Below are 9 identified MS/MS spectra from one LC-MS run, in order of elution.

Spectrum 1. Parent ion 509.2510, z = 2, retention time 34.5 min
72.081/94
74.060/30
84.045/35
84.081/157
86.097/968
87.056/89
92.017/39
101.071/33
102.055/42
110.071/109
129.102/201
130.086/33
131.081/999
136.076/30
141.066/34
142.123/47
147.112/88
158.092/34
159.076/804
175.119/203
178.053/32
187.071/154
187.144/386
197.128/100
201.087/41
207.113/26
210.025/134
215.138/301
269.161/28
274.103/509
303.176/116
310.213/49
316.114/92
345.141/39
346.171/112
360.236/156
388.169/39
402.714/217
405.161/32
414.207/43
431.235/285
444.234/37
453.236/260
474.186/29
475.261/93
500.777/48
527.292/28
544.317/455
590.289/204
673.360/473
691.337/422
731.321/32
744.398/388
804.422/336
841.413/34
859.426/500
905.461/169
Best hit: SADAELQQR
Confidence: secure
Runners-up: none in contention
Marked peaks: y1 175.119, y2 303.176, y3 431.235, y4 544.317, y5 673.360, y6 744.398, y7 859.426, b2 159.076, b3 274.103, b4 345.141, b5 474.186, y1-NH3 158.092, y3-NH3 414.207, y4-NH3 527.292, y7-H2O 841.413, b2-H2O 141.066, a2 131.081, internal-AD 187.071, internal-AE 201.087, internal-DAE 316.114, imm. E-H2O 84.045, imm. L/I 86.097, imm. Q 101.071, imm. E 102.055

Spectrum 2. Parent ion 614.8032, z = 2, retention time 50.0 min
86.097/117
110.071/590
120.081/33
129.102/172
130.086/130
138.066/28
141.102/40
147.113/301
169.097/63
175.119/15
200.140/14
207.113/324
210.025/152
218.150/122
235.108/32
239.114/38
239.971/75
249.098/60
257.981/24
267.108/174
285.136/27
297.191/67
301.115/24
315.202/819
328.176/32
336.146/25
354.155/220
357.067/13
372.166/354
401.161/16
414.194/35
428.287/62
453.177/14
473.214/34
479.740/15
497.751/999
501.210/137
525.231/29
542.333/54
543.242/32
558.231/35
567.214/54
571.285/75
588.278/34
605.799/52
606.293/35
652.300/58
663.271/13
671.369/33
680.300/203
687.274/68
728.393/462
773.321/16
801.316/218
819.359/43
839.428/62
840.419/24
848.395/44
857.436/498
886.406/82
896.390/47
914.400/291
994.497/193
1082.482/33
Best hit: SFHEGENLPAK
Confidence: secure
Runners-up: none in contention
Marked peaks: y1 147.113, y2 218.150, y3 315.202, y4 428.287, y5 542.333, y6 671.369, y7 728.393, y8 857.436, y9 994.497, y9++ 497.751, y10++ 571.285, b2 235.108, b3 372.166, b4 501.210, b5 558.231, b6 687.274, b7 801.316, b7++ 401.161, b8 914.400, b10 1082.482, y1-H2O 129.102, y1-NH3 130.086, y2-H2O 200.140, y3-H2O 297.191, y8-H2O 839.428, b3-H2O 354.155, b8-H2O 896.390, a2 207.113, a4 473.214, a7 773.321, a8 886.406, parent-H2O++ 605.799, parent-NH3++ 606.293, internal-PA-CO 141.102, internal-PA 169.097, internal-HE-CO 239.114, internal-HE-H2O 249.098, internal-HE 267.108, internal-FH 285.136, internal-GEN 301.115, imm. L/I 86.097, imm. H 110.071, imm. F 120.081

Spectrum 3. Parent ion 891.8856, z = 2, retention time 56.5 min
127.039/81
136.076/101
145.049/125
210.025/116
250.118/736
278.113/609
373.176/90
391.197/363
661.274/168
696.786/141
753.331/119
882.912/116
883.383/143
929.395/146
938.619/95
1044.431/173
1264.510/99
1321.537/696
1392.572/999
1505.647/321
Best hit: NYIAGGYDSNHNAAC[Carbamidomethyl]R
Confidence: probable
Runners-up: none in contention
Marked peaks: y8 929.395, y9 1044.431, y11 1264.510, y12 1321.537, y12++ 661.274, y13 1392.572, y13++ 696.786, y14 1505.647, y14++ 753.331, b2 278.113, b3 391.197, a2 250.118, parent-NH3++ 883.383, imm. Y 136.076

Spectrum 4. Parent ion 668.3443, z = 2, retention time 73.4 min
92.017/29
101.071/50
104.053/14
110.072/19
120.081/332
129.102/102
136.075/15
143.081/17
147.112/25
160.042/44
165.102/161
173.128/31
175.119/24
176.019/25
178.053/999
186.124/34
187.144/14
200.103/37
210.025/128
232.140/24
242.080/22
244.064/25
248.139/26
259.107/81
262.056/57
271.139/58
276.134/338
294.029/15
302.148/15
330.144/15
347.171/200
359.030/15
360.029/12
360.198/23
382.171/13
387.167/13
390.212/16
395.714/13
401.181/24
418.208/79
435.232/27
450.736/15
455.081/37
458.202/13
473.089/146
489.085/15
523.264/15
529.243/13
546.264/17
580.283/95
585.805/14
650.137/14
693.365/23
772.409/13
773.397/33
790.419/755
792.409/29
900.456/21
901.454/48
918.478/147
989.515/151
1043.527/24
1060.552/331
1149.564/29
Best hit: FQAAQPIGYQGR
Confidence: secure
Runners-up: none in contention
Marked peaks: y1 175.119, y2 232.140, y3 360.198, y4 523.264, y5 580.283, y6 693.365, y7 790.419, y7++ 395.714, y8 918.478, y9 989.515, y10 1060.552, b2 276.134, b3 347.171, b4 418.208, b5 546.264, y7-NH3 773.397, y8-NH3 901.454, y10-NH3 1043.527, b2-NH3 259.107, b3-NH3 330.144, b4-NH3 401.181, b5-NH3 529.243, a2 248.139, a4 390.212, internal-AA 143.081, internal-QA 200.103, internal-QAA 271.139, imm. Q 101.071, imm. F 120.081, imm. Y 136.075

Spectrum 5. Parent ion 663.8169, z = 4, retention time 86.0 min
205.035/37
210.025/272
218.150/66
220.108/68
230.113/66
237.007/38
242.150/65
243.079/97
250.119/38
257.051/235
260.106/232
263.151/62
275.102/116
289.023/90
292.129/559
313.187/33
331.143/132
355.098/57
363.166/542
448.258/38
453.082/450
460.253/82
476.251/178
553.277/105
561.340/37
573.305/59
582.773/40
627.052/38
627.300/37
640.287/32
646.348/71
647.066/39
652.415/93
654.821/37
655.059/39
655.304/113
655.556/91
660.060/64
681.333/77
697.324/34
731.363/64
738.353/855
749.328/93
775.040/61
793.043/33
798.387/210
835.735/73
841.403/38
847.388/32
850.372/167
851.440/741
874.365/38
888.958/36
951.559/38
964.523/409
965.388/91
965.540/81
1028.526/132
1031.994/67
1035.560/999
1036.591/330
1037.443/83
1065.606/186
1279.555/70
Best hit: MQAMKLEKDNAIDKADTC[Carbamidomethyl]ENQAK
Confidence: probable
Runners-up: none in contention
Marked peaks: y2 218.150, y4 460.253, y6 749.328, y7 850.372, y8 965.388, y10++ 582.773, y11 1279.555, y11++ 640.287, y18++ 1031.994, y21+++ 798.387, b2 260.106, b3 331.143, b2-NH3 243.079

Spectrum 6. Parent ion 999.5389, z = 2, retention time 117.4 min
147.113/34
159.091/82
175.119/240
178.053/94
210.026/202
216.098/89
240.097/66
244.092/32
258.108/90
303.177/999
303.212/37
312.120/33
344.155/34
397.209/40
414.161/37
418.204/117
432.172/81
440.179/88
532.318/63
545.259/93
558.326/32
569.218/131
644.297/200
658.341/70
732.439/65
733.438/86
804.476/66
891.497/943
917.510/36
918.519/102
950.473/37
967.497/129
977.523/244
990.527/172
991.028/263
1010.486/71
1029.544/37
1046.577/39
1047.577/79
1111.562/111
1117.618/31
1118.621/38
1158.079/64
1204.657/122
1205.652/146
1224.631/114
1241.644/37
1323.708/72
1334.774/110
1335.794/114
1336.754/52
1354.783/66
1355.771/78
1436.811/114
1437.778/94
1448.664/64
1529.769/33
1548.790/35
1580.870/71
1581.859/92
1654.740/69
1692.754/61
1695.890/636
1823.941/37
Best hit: TDSQILVLTNLRPEDAGR
Confidence: secure
Runners-up: none in contention
Marked peaks: y1 175.119, y3 303.177, y4 418.204, y6 644.297, y16++ 891.497, b4 432.172, b5 545.259, b6 658.341, b14 1580.870, b15 1695.890, b17 1823.941, y11-NH3 1224.631, y12-NH3 1323.708, b4-H2O 414.161, b12-H2O 1336.754, parent-H2O++ 990.527, parent-NH3++ 991.028, internal-SQ 216.098, internal-DAG 244.092, b14 isotope 1581.859

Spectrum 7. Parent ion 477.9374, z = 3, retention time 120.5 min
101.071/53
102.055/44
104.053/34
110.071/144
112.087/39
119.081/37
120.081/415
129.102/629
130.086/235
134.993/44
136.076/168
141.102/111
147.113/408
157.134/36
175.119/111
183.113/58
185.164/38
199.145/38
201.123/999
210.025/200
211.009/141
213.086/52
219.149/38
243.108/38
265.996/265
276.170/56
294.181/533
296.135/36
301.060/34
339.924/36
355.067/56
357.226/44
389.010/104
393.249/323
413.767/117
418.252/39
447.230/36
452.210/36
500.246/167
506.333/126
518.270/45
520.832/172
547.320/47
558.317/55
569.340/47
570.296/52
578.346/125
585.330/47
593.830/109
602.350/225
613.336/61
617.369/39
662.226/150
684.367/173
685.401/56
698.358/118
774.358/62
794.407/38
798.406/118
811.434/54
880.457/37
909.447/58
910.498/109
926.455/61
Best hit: DLDRIANQIVFK
Confidence: secure
Runners-up: none in contention
Marked peaks: y1 147.113, y2 294.181, y3 393.249, y4 506.333, y10++ 602.350, b4 500.246, b5 613.336, b6 684.367, b7 798.406, y1-H2O 129.102, y1-NH3 130.086, y2-H2O 276.170, y5-NH3 617.369, y10-NH3++ 593.830, b8-NH3 909.447, a2 201.123, internal-NQ 243.108, imm. Q 101.071, imm. R-NH3 112.087, imm. F 120.081

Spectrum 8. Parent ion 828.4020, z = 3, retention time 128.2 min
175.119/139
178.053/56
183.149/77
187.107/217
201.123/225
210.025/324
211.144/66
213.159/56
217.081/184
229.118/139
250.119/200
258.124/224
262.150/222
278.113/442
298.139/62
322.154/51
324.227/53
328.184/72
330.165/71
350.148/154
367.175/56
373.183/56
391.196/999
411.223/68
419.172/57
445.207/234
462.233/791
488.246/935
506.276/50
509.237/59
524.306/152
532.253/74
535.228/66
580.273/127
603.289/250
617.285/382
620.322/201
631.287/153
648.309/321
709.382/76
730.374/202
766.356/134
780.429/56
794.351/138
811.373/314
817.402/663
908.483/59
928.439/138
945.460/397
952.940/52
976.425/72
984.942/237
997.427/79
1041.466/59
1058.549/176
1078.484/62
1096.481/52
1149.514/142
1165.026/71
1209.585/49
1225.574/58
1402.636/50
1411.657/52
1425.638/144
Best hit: AEPLLGGAAGAADDSELQSLEPESR
Confidence: secure
Runners-up: none in contention
Marked peaks: y1 175.119, y2 262.150, y3 391.196, y4 488.246, y5 617.285, y6 730.374, y7 817.402, y8 945.460, y9 1058.549, b3 298.139, b4 411.223, b5 524.306, b8 709.382, b9 780.429, b11 908.483, b14 1209.585, b16 1425.638, y3-H2O 373.183, y8-NH3 928.439, internal-PL-CO 183.149, internal-SL 201.123, internal-PL 211.144, internal-SE 217.081, internal-PLL 324.227, internal-SEL 330.165

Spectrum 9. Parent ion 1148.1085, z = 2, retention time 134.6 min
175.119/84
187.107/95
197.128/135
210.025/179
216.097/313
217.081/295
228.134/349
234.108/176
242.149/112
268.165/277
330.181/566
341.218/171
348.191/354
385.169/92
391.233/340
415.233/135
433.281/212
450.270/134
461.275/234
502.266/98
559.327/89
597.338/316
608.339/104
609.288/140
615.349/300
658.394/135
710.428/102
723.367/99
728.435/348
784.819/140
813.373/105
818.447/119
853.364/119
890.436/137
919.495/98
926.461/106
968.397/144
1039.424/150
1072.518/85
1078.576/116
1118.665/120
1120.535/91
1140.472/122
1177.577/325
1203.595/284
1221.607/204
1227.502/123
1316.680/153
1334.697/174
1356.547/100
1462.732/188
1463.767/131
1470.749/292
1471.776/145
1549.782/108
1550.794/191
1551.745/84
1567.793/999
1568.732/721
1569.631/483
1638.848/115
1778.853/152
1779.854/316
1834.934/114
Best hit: FSIIPVAPPPVPASTATSNTIQS
Confidence: probable
Runners-up: none in contention
Marked peaks: y2 234.108, y12 1177.577, y15 1470.749, y16 1567.793, y17 1638.848, y19 1834.934, b3 348.191, b4 461.275, b7 728.435, b11 1118.665, y2-H2O 216.097, y2-NH3 217.081, y16-H2O 1549.782, y16-NH3 1550.794, b3-H2O 330.181, b7-H2O 710.428, a4 433.281, internal-PVA 268.165, internal-PPPV 391.233, internal-PVAPPP 559.327

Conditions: Sampled organism(s): Drosophila melanogaster. Sample details: material: whole larvae lysate; extract: anti-Myc immunoprecipitation. The peptides come from proteins digested with trypsin. Instrument: Q Exactive.